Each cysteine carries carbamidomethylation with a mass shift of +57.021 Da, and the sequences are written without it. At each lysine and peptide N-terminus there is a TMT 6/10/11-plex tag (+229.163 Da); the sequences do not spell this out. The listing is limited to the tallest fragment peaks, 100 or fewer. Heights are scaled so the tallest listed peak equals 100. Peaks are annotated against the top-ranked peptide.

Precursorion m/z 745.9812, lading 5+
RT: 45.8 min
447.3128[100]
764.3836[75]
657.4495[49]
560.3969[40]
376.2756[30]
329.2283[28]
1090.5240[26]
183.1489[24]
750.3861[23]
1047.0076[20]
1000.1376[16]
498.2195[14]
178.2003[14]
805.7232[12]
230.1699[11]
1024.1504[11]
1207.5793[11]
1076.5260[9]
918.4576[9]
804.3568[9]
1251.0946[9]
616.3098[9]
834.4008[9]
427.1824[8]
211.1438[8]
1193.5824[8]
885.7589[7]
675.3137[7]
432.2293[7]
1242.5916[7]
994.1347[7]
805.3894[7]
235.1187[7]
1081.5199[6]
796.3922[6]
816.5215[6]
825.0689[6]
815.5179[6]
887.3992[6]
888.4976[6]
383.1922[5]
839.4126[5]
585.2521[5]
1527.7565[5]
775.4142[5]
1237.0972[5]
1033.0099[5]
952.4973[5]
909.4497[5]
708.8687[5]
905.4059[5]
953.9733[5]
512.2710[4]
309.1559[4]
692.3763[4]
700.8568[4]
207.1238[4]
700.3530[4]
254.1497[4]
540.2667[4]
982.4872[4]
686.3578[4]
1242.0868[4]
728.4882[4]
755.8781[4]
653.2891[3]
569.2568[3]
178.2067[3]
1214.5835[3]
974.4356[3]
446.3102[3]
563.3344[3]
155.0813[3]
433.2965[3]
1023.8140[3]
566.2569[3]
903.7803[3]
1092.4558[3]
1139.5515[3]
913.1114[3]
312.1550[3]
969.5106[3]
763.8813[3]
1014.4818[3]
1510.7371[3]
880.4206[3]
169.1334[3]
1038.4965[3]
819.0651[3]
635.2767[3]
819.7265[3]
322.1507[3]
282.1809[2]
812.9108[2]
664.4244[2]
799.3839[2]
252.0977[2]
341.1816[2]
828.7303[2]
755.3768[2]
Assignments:
376.2756: y1 +K
447.3128: y2 +A
560.3969: y3 +I
657.4495: y4 +P
329.2283: y4++
728.4882: y5 +A
432.2293: b2 +SD
675.3137: b4 +NE
804.3568: b5 +E
905.4059: b6 +T
616.3098: b9++ +LGR
700.3530: b11++ +PA
1527.7565: b12 +Q
764.3836: b12++
812.9108: b13++ +P
918.4576: b15++ +PN
953.9733: b16++ +A
982.4872: b17++ +G
1047.0076: b18++ +E
1090.5240: b19++ +S
1207.5793: b21++ +PH
805.3894: b21+++
1251.0946: b22++ +S
834.4008: b22+++
885.7589: b24+++ +PG
1000.1376: b27+++ +VED
1023.8140: b28+++ +A
887.3992: b6-H2O
1214.5835: b9-NH3
1510.7371: b12-NH3
755.3768: b12-H2O++
909.4497: b15-H2O++
1038.4965: b18-NH3++
1081.5199: b19-H2O++
1242.0868: b22-H2O++
1242.5916: b22-NH3++
155.0813: int. PG
183.1489: int. PI-CO
207.1238: int. PH-CO
211.1438: int. PI
235.1187: int. PH
254.1497: int. PGV
282.1809: int. API
309.1559: int. PPN
322.1507: int. SPH
341.1816: int. SPGV
383.1922: int. PGVE
498.2195: int. PGVED
566.2569: int. PPNAGE
569.2568: int. PGVEDA
230.1699: whole tag
700.8568: b11++ 13C
755.8781: b12-H2O++ 13C
805.7232: b21+++ 13C
1024.1504: b28+++ 13C
Interpretation: SDNEETLGRPAQPPNAGESPHSPGVEDAPIAK
Assignment confidence: 99%
Lower-ranked matches: none
Precursor error: -0.1 ppm | Share of listed intensity explained: 76% | Bonds covered: 21 of 31 | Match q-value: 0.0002 | Taxon: Mus musculus | Neutral mass: 3724.870 Da

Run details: The biological material was derived from Mus musculus. Experimental condition: run type: fraction series; material: liver; genotype: Hlcs floxed; time: 24 h fasted; tmt mix: eGFP-injected control and iCre-injected Hlcs liver knockout; fraction: 12. Protein digestion was performed with trypsin. Which instrument and fragmentation? Orbitrap Fusion Lumos and HCD.